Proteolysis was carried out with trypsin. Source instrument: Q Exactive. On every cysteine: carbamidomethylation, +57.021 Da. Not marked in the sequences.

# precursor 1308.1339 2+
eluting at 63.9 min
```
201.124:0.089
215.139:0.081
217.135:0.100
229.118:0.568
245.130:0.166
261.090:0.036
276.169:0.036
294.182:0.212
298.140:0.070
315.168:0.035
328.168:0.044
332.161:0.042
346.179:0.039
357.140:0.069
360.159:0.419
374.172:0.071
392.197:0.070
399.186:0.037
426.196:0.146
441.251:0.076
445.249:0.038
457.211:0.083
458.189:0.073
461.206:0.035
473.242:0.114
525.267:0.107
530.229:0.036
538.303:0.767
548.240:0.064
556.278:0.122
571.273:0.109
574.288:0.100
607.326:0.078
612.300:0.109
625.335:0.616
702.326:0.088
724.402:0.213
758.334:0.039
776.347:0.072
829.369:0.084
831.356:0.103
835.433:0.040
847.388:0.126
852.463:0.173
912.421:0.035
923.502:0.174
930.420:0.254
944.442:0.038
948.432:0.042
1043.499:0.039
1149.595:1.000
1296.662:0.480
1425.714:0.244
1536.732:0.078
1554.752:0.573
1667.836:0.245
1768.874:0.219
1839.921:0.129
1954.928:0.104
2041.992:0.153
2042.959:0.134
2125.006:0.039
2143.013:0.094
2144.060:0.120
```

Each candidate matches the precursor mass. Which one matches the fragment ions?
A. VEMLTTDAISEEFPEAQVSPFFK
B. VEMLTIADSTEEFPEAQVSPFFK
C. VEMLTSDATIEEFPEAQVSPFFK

C, namely VEMLTSDATIEEFPEAQVSPFFK. The counts of b and y ions that match are 17 for A, 17 for B and 24 for C.

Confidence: high, 99%
Fragment matches: 294.182 [y2]; 441.251 [y3]; 538.303 [y4]; 625.335 [y5]; 724.402 [y6]; 852.463 [y7]; 923.502 [y8]; 1149.595 [y10]; 1296.662 [y11]; 1425.714 [y12]; 1554.752 [y13]; 1667.836 [y14]; 1768.874 [y15]; 1839.921 [y16]; 1954.928 [y17]; 2041.992 [y18]; 2143.013 [y19]; 229.118 [b2]; 360.159 [b3]; 473.242 [b4]; 574.288 [b5]; 776.347 [b7]; 847.388 [b8]; 948.432 [b9]; 276.169 [y2-H2O]; 607.326 [y5-H2O]; 835.433 [y7-NH3]; 1536.732 [y13-H2O]; 2125.006 [y19-H2O]; 556.278 [b5-H2O]; 758.334 [b7-H2O]; 829.369 [b8-H2O]; 930.420 [b9-H2O]; 1043.499 [b10-H2O]; 201.124 [a2]; 332.161 [a3]; 445.249 [a4]; 215.139 [internal-LT]; 217.135 [internal-ML-CO]; 245.130 [internal-ML]; 261.090 [internal-EM]; 298.140 [internal-PEA]; 315.168 [internal-QVS]; 328.168 [internal-MLT-H2O]; 346.179 [internal-MLT]; 374.172 [internal-EML]; 392.197 [internal-PFF]; 426.196 [internal-PEAQ]; 525.267 [internal-PEAQV]; 612.300 [internal-PEAQVS]